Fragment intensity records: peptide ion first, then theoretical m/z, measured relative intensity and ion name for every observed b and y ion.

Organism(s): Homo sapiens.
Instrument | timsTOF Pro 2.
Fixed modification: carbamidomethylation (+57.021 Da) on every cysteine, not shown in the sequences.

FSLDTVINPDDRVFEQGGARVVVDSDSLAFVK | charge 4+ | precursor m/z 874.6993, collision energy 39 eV
(235.108 656) "b2", (463.219 367) "b4", (564.266 335) "b5", (577.371 386) "y5", (663.335 363) "b6"
(664.403 512) "y6", (776.419 316) "b7", (866.462 140) "y8", (874.471 1000) "y17²⁺", (874.928 786) "b15²⁺"
(890.462 195) "b8", (981.489 516) "y9", (1012.526 460) "y19²⁺", (1102.542 521) "b10", (1179.626 381) "y11"
(1197.624 372) "y22²⁺", (1217.568 167) "b11"

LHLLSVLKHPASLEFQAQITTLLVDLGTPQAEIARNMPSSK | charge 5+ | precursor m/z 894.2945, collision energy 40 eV
(564.350 500) "b5", (793.901 63) "y15²⁺", (843.490 803) "b15²⁺", (850.443 683) "y16²⁺", (907.957 528) "y17²⁺"
(957.491 747) "y18²⁺", (1007.068 1000) "b18²⁺", (1070.575 852) "y20²⁺", (1121.099 451) "y21²⁺", (1428.726 275) "y13"

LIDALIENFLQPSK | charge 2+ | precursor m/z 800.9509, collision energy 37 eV
(227.175 497) "b2", (234.145 172) "y2", (331.198 514) "y3", (342.202 222) "b3", (413.239 586) "b4"
(459.256 436) "y4", (526.324 1000) "b5", (572.340 533) "y5", (639.408 458) "b6", (719.409 283) "y6"
(768.450 281) "b7", (833.452 261) "y7", (882.493 178) "b8", (962.494 311) "y8", (1029.562 208) "b9"
(1075.578 408) "y9", (1142.646 103) "b10", (1188.662 125) "y10", (1259.699 303) "y11", (1270.704 233) "b11"
(1374.726 242) "y12", (1487.810 86) "y13"

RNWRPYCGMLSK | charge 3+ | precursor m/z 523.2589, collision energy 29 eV
(234.145 494) "y2", (307.169 616) "b4²⁺", (348.164 159) "y6²⁺", (457.231 168) "b3", (535.291 149) "y5"
(545.754 503) "b8²⁺", (611.274 899) "b9²⁺", (613.332 311) "b4", (649.313 390) "y10²⁺", (667.816 802) "b10²⁺"
(695.321 210) "y6", (711.332 1000) "b11²⁺", (955.438 143) "y8", (1033.479 235) "b7"

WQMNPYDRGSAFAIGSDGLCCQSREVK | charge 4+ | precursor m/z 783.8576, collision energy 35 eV
(315.145 626) "b2", (446.186 270) "b3", (533.742 896) "y8²⁺", (546.240 405) "b8²⁺", (560.229 693) "b4"
(590.284 607) "y9²⁺", (618.267 638) "b10²⁺", (618.357 485) "y5", (618.795 1000) "y10²⁺", (719.824 172) "y12²⁺"
(727.320 515) "b12²⁺", (748.335 785) "y13²⁺", (762.838 558) "b13²⁺", (804.877 442) "y14²⁺", (840.396 656) "y15²⁺"
(913.930 540) "y16²⁺", (935.372 988) "b7", (949.448 834) "y17²⁺", (977.431 706) "b18²⁺", (1021.475 301) "y19²⁺"
(1066.477 129) "y8", (1113.988 534) "b20²⁺", (1179.561 301) "y9", (1306.563 386) "b11", (1351.609 319) "y11"
(1438.641 663) "y12"

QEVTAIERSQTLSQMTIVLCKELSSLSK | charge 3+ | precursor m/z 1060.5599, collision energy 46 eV
(347.229 327) "y3", (458.225 451) "b4", (526.276 758) "y9²⁺", (688.895 477) "y12²⁺", (804.939 386) "y14²⁺"
(902.449 1000) "b16²⁺", (1051.545 458) "y9", (1065.067 412) "b19²⁺", (1164.629 523) "y10", (1376.782 608) "y12"
(1443.744 150) "b13"

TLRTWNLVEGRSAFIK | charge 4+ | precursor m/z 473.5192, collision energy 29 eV
(260.197 589) "y2", (329.687 1000) "b5²⁺", (371.240 274) "b3", (389.732 533) "y7²⁺", (454.253 452) "y8²⁺"
(472.288 523) "b4", (478.302 183) "y4", (503.788 462) "y9²⁺", (557.306 492) "b9²⁺", (617.351 538) "y11²⁺"
(658.367 563) "b5", (772.410 355) "b6", (778.457 284) "y7", (885.494 223) "b7", (907.500 274) "y8"
(1006.568 645) "y9", (1233.695 401) "y11"

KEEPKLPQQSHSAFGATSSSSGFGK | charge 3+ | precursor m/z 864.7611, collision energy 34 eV
(387.187 971) "b3", (612.335 457) "b5", (695.360 571) "b12²⁺", (714.331 1000) "y15²⁺", (725.419 676) "b6"
(756.352 771) "y8", (934.432 257) "y19²⁺", (990.974 581) "y20²⁺", (1203.564 533) "y13", (1290.596 514) "y14"

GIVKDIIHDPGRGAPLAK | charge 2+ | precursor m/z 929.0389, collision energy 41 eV
(428.287 878) "y4", (626.387 87) "b6", (739.471 1000) "b7", (866.521 991) "y9", (876.530 678) "b8"
(981.548 313) "y10", (991.557 861) "b9", (1118.607 348) "y11", (1231.691 896) "y12", (1344.775 765) "y13"
(1429.791 339) "b14", (1459.802 591) "y14"

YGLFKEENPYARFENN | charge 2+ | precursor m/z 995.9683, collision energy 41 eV
(750.353 691) "y6", (867.425 227) "b7", (981.468 237) "b8", (1010.469 206) "y8", (1253.555 423) "y10"
(1312.621 93) "b11", (1382.597 474) "y11", (1657.760 1000) "y13"

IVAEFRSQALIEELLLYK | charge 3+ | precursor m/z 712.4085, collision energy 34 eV
(213.160 443) "b2", (284.197 292) "b3", (310.176 99) "y2", (423.260 484) "y3", (466.253 427) "b8²⁺"
(501.772 641) "b9²⁺", (558.314 562) "b10²⁺", (614.856 438) "b11²⁺", (649.428 203) "y5", (778.471 453) "y6"
(800.441 484) "b14²⁺", (861.993 385) "y14²⁺", (907.513 411) "y7", (926.514 537) "y15²⁺", (931.500 474) "b8"
(962.033 1000) "y16²⁺", (1002.537 662) "b9", (1011.567 844) "y17²⁺", (1020.598 344) "y8", (1115.621 365) "b10"
(1133.682 250) "y9"

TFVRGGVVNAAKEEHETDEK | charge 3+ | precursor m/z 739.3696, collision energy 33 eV
(276.155 1000) "y2", (572.759 934) "y9²⁺", (758.332 321) "y6", (798.418 401) "b15²⁺", (887.374 533) "y7"
(930.516 767) "b9", (970.977 795) "b18²⁺", (1001.553 569) "b10", (1016.417 540) "y8"

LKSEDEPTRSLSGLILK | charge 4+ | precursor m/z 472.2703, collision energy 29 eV
(260.197 346) "y2", (373.281 261) "y3", (458.261 595) "b4", (543.386 542) "y5", (573.288 634) "b5"
(592.872 948) "y11²⁺", (630.419 386) "y6", (743.503 490) "y7", (757.396 1000) "b14²⁺", (799.383 425) "b7"
(822.944 680) "y15²⁺"

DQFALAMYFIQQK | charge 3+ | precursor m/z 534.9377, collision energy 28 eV
(244.093 393) "b2", (275.171 435) "y2", (391.161 303) "b3", (403.230 786) "y3", (413.727 744) "y6²⁺"
(462.198 470) "b4", (516.314 500) "y4", (575.282 476) "b5", (646.320 333) "b6", (663.382 1000) "y5"
(777.360 417) "b7", (826.446 839) "y6", (940.423 322) "b8", (957.486 327) "y7"